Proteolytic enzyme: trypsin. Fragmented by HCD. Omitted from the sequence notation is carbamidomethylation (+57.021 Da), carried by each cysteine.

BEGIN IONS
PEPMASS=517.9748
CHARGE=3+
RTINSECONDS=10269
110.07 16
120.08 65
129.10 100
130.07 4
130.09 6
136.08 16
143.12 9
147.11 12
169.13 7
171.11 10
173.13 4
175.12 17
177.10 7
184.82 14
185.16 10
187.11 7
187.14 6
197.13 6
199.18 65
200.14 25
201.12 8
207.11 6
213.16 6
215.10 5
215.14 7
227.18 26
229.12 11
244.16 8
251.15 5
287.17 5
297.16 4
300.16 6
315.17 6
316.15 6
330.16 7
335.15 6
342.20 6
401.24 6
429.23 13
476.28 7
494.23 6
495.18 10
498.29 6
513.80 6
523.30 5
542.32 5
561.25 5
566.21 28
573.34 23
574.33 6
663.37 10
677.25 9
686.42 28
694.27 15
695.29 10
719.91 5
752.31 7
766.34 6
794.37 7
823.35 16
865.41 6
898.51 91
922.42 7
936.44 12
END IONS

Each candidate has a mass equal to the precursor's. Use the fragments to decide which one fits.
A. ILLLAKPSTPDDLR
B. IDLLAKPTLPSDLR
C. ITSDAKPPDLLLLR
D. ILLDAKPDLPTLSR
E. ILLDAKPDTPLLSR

Option D: ILLDAKPDLPTLSR. Count of matched b and y ions: 4 for A, 6 for B, 3 for C, 10 for D and 7 for E.

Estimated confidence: 0.99
Ions assigned: y8 = 898.51 | a2 = 199.18 | y6 = 686.42 | b2 = 227.18 | y5 = 573.34 | y1 = 175.12 | y12^2+ = 663.37 | y4 = 476.28 | internal-LLD = 342.20 | y9^2+ = 513.80 | internal-LDA = 300.16 | internal-DAK = 315.17 | y13^2+ = 719.91 | y5^2+ = 287.17